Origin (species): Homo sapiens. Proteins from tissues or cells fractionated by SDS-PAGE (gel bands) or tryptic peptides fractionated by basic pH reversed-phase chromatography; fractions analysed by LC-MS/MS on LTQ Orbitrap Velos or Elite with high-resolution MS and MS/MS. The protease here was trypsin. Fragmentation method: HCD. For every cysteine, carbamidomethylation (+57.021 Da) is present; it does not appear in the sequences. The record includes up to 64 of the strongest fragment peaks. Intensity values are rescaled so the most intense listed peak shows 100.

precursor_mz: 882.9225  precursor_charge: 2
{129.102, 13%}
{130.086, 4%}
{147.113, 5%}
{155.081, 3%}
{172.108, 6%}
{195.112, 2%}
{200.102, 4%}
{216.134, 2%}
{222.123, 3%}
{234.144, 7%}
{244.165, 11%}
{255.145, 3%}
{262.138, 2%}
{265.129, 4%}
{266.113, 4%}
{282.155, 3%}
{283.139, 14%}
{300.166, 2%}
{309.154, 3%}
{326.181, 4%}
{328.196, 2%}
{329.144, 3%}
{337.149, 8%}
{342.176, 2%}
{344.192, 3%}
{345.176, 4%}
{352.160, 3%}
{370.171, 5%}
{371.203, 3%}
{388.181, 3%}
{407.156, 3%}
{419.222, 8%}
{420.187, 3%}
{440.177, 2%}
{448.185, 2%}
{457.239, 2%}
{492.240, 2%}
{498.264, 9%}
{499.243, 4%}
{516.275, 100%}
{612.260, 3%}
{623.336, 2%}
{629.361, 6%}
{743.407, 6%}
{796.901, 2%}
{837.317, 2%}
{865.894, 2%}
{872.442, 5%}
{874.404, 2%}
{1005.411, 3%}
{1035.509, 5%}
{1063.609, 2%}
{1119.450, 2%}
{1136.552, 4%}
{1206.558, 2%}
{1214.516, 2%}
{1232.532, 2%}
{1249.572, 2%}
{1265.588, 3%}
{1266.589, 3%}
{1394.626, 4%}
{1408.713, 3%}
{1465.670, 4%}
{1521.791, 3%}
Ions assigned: 129.102 -> y1-H2O | 130.086 -> y1-NH3 | 147.113 -> y1 | 155.081 -> internal PG | 172.108 -> b1 | 200.102 -> internal QA | 216.134 -> y2-H2O | 234.144 -> y2 | 282.155 -> b2-H2O | 283.139 -> b2-NH3 | 300.166 -> b2 | 329.144 -> internal QAE | 344.192 -> y3-H2O | 345.176 -> y3-NH3 | 370.171 -> internal PGQS | 371.203 -> b3 | 407.156 -> internal YEN | 419.222 -> y4 | 498.264 -> y5-H2O | 499.243 -> y5-NH3 | 516.275 -> y5 | 612.260 -> b5-NH3 | 629.361 -> y6 | 743.407 -> y7 | 872.442 -> y8 | 874.404 -> precursor-NH3++ | 1005.411 -> b8-NH3 | 1035.509 -> y9 | 1119.450 -> b9-NH3 | 1136.552 -> y10 | 1232.532 -> b10-NH3 | 1249.572 -> b10 | 1265.588 -> y11 | 1266.589 -> y11 M+1 | 1394.626 -> y12 | 1465.670 -> y13
Likeliest peptide: [Carbamyl]-KQAEETYENIPGQSK
ID confidence: firm, 99%
Molecular formula: C74H117N21O29
Precursor error: -1.2 ppm
Bonds covered: 13 of 14
Protein's organism: Homo sapiens
Measured neutral mass: 1763.830 Da
Stretches of unproven order: G12-Q13